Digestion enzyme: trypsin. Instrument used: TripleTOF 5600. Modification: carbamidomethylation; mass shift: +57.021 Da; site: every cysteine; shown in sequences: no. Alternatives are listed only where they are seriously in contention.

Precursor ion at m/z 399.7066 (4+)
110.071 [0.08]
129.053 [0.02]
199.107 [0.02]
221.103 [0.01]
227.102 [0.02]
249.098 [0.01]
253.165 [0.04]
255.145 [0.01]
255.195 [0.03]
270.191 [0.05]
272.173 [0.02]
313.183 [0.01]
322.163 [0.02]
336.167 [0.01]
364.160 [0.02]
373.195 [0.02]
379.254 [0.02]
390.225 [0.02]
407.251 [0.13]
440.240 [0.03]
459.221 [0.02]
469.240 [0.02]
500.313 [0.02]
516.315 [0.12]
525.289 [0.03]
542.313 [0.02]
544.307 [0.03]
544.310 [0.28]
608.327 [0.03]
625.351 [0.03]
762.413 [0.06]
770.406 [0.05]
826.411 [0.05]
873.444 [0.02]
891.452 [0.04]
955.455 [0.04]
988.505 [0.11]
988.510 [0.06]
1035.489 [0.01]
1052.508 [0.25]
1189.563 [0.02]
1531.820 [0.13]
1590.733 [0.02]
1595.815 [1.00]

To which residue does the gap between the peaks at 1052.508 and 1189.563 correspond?
gap=137.055; residue=histidine (H); residue mass=137.059

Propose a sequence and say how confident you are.
  IRHHPEHM[Oxidation]GGRPR [high]

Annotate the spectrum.
110.071 immonium H
253.165 b2-NH3
255.145 y2-NH3
270.191 b2
272.173 y2
364.160 internal-HPE
379.254 a3
390.225 b3-NH3
407.251 b3
516.315 a4
525.289 y5-NH3
542.313 y5
544.310 b4
625.351 y6-CH4SO
762.413 y7-CH4SO
770.406 b6
826.411 y7
891.452 y8-CH4SO
955.455 y8
988.505 y9-CH4SO
1035.489 y9-NH3
1052.508 y9
1189.563 y10
1595.815 parent

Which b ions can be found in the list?
b2, b3, b4 and b6.

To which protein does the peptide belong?
Fibronectin (FN1, A0A8D1VDG8), residues 1482 to 1494; the same sequence is also encoded elsewhere (other genes: 9).

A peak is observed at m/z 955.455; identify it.
The peak at m/z 955.455 is y8: the last 8 residues (EHMGGRPR), charge 1+.